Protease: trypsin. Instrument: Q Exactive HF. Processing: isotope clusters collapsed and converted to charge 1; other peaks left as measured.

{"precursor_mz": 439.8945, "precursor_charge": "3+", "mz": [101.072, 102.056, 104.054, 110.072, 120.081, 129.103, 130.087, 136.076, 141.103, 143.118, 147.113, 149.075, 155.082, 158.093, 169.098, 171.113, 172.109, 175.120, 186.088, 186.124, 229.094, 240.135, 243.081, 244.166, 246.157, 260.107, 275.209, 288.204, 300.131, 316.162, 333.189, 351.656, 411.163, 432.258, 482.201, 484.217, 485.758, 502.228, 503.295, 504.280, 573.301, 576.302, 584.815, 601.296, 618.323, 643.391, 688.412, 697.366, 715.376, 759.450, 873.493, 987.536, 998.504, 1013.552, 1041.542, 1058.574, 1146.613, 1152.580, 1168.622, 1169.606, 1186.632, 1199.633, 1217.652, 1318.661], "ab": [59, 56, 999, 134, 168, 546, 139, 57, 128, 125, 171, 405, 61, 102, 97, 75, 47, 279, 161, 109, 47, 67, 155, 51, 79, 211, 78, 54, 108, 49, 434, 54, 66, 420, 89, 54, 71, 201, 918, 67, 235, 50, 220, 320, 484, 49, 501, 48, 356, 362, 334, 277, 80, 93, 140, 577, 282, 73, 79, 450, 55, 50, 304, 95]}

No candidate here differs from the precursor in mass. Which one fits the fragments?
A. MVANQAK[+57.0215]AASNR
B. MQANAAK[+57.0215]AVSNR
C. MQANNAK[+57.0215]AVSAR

Which one? C, MQANNAK[+57.0215]AVSAR. Matched b and y ions per candidate: 2 for A, 6 for B and 12 for C.

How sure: 0.90
Ion assignments:
101.072  Imm-Q
104.054  Imm-M
143.118  AV-CO internal
158.093  y1-NH3
171.113  AV internal
175.120  y1
186.088  AN internal
229.094  NN internal
243.081  b2-NH3
246.157  y2
260.107  b2
300.131  ANN internal
316.162  y3-NH3
333.189  y3
432.258  y4
485.758  y9-NH3^2+
503.295  y5
584.815  y11-H2O^2+
688.412  y6
759.450  y7
873.493  y8
987.536  y9
1041.542  y10-NH3
1058.574  y10
1168.622  y11-H2O
1169.606  y11-NH3
1186.632  y11